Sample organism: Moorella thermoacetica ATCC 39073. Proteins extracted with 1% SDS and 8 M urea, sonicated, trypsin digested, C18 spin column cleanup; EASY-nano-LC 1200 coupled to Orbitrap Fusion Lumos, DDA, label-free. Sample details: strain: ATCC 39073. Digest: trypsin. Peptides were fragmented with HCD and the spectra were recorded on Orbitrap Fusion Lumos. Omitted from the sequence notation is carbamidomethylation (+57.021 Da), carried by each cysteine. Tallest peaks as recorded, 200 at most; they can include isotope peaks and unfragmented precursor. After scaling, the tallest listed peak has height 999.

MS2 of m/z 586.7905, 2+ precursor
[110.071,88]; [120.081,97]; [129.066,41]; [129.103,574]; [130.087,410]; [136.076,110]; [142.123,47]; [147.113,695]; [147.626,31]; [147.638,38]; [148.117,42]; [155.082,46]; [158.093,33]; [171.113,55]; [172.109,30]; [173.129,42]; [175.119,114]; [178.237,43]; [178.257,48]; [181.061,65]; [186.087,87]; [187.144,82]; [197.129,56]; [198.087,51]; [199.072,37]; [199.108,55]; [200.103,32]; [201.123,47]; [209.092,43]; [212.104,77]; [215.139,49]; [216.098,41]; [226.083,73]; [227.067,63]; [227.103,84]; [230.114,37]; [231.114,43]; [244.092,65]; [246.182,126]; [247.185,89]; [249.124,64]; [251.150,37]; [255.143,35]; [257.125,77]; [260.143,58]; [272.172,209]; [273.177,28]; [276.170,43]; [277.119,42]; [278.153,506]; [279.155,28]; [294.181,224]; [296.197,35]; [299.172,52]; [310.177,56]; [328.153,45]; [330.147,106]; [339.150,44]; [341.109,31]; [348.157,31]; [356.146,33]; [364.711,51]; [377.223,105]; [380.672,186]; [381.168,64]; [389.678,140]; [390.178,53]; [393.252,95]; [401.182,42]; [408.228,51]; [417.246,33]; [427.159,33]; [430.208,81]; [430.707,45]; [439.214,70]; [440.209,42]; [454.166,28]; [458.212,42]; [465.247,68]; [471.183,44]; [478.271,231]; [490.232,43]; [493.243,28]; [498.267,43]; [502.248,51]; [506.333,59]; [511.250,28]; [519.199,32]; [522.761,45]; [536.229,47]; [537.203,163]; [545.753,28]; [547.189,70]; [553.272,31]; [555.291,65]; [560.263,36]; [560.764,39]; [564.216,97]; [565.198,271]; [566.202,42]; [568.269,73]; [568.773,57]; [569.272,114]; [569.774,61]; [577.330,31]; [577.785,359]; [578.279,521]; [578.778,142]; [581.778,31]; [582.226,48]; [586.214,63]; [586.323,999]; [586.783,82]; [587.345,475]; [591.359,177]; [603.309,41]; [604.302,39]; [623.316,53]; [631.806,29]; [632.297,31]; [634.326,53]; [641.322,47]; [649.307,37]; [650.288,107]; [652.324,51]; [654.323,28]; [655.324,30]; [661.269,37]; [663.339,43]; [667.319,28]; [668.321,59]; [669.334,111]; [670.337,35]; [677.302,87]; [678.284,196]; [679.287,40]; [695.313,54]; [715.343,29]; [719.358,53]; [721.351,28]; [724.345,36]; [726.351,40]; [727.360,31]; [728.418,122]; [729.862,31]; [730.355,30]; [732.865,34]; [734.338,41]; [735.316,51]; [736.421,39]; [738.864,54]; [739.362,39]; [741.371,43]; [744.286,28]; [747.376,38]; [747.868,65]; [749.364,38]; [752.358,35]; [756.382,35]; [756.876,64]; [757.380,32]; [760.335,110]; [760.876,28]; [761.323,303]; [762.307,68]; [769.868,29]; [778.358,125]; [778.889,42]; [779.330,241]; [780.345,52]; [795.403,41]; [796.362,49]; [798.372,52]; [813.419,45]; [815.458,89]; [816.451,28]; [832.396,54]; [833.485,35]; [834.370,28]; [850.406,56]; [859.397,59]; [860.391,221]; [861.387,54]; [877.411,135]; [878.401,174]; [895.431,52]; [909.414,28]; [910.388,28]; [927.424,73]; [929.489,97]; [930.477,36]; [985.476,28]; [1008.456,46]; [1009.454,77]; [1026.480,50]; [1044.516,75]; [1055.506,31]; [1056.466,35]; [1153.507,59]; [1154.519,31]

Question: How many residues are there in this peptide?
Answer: Length: 10 residues.

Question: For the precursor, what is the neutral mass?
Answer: Evaluating 2 × (m/z − 1.00728) gives 1171.566 Da.

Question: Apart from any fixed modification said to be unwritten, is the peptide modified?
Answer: No, none.

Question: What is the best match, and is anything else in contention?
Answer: QDNSHLTVMK
Confidence: 0.99

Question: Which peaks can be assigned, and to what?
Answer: 110.071 H immonium | 129.103 y1-H2O | 130.087 y1-NH3 | 147.113 y1 | 148.117 y1 13C | 173.129 int TV-CO | 187.144 int LT-CO | 197.129 int LT-H2O | 201.123 int TV | 215.139 int LT | 216.098 a2 | 226.083 b2-H2O | 227.067 b2-NH3 | 244.092 b2 | 251.150 int HL | 260.143 y2-H2O | 278.153 y2 | 279.155 y2 13C | 330.147 a3 | 341.109 b3-NH3 | 348.157 b6²⁺ | 364.711 y6²⁺ | 377.223 y3 | 389.678 b7-H2O²⁺ | 390.178 b7-H2O²⁺ 13C | 408.228 y7²⁺ | 427.159 b4-H2O | 439.214 b8-H2O²⁺ | 454.166 int DNSH | 465.247 y8²⁺ | 478.271 y4 | 522.761 y9²⁺ | 564.216 b5-H2O | 565.198 b5-NH3 | 566.202 b5-NH3 13C | 577.785 precursor-H2O²⁺ | 578.279 precursor-NH3²⁺ | 578.778 precursor-NH3²⁺ 13C | 582.226 b5 | 591.359 y5 | 667.319 a6 | 677.302 b6-H2O | 678.284 b6-NH3 | 679.287 b6-NH3 13C | 695.313 b6 | 728.418 y6 | 778.358 b7-H2O | 779.330 b7-NH3 | 796.362 b7 | 877.411 b8-H2O | 878.401 b8-NH3 | 895.431 b8 | 929.489 y8 | 1008.456 b9-H2O | 1009.454 b9-NH3 | 1026.480 b9 | 1044.516 y9

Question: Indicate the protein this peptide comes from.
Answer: Carbon monoxide dehydrogenase/acetyl-CoA synthase subunit beta (P27989), residues 477 to 486; it is shared, with other genes numbering 1.